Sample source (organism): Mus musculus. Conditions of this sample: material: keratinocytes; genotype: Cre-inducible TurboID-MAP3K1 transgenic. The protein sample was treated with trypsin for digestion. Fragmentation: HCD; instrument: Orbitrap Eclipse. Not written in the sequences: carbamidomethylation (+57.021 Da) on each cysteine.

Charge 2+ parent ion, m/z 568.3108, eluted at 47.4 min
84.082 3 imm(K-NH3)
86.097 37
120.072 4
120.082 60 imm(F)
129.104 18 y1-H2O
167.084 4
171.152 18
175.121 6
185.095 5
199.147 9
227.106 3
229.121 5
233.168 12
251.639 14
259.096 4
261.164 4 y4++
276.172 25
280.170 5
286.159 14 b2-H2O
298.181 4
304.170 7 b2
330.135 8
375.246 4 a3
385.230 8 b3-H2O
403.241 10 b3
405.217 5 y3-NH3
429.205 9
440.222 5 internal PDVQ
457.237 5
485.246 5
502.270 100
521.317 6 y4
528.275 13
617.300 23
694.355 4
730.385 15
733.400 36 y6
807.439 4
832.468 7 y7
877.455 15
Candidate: (+27.99)-FKVPDVQFK (confidence 0.25); alternatively FK(+27.99)VPDVQFK (confidence 0.10)
The fragments leave the site open.
Precursor neutral mass: 1134.607 Da